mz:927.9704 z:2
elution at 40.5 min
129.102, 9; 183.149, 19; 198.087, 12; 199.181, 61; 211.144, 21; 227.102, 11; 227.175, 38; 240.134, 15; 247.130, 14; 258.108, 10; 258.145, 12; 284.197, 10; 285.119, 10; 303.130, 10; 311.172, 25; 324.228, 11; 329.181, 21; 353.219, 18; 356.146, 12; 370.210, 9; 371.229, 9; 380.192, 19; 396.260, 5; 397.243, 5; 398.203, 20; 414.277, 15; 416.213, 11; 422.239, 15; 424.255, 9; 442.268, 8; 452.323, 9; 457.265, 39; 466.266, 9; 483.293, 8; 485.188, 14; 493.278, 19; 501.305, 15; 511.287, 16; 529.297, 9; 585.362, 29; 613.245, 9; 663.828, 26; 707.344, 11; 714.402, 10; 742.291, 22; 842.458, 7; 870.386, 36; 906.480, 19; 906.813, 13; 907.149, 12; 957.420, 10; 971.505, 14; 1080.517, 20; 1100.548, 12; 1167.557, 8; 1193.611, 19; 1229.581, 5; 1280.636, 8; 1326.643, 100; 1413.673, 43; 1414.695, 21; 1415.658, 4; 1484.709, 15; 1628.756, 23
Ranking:
  ILGSASPEEEQEKPILD | confident
Calculated mass: 1853.9258 Da; Intensity explained: 67%; Bond coverage: 13 of 16; Protein match: SUZ RNA-binding domain-containing (SZRD1, Q7Z422); Position in protein: 102-118; Measured neutral mass: 1853.926 Da; Order taken from the database: P14-I15, L16-D17
Fragment matches:
ion	m/z
y2	247.130
y4	457.265
y5	585.362
y6	714.402
y7	842.458
y8	971.505
y9	1100.548
y10	1229.581
y11	1326.643
y11²⁺	663.828
y12	1413.673
y12²⁺	707.344
y13	1484.709
y15	1628.756
b2	227.175
b3	284.197
b4	371.229
b5	442.268
b6	529.297
b4-H2O	353.219
b5-H2O	424.255
b6-H2O	511.287
a2	199.181
a6	501.305
int. PI-CO	183.149
int. PI	211.144
int. PE	227.102
int. EK-H2O	240.134
int. EQ	258.108
int. EK	258.145
int. GSAS	303.130
int. PIL	324.228
int. LGSA	329.181
int. PEE	356.146
int. KPIL	452.323
int. PEEE	485.188
int. PEEEQ	613.245
int. PEEEQE	742.291

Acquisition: Material from Homo sapiens was analysed. The fragmentation method was HCD.